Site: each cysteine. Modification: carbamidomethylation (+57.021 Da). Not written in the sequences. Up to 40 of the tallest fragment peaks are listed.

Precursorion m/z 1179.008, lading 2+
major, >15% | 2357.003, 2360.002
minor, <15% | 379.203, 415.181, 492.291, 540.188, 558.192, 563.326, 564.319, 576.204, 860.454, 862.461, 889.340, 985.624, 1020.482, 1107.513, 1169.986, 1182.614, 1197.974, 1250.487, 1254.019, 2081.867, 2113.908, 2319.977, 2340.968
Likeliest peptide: ENCTACGLCALSCPAEAITMK
Assignment confidence: probable, 90%
PTMs: only the fixed ones
Formula: C93H157N27O34S5
Calculated monoisotopic mass: 2355.9990 Da
Bonds covered: 8 of 20
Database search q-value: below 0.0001
From protein: NADH-quinone oxidoreductase subunit I (nuoI, A0A1M5H5T6)
Location: 76-96
Species: Flavobacterium johnsoniae
Observed mass: 2356.001 Da
Order not shown by the fragments: E1-N2, C3-A5, C6-L11, P14-E16, T19-K21
Assignments: {"y3 +TMK": 379.203, "y4 +I": 492.291, "y5 +A": 563.326, "y8 +PAE": 860.454, "y9 +C": 1020.482, "y10 +S": 1107.513, "y19": 2113.908, "b5": 576.204, "b11": 1250.487, "b5-H2O": 558.192, "precursor-H2O 2+": 1169.986, "precursor": 2357.003}

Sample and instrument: Derived from Flavobacterium johnsoniae. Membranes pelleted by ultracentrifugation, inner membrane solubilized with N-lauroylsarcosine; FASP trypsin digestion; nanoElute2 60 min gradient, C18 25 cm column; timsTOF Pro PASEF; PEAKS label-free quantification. The digestion used trypsin. MS/MS acquired on timsTOF Pro.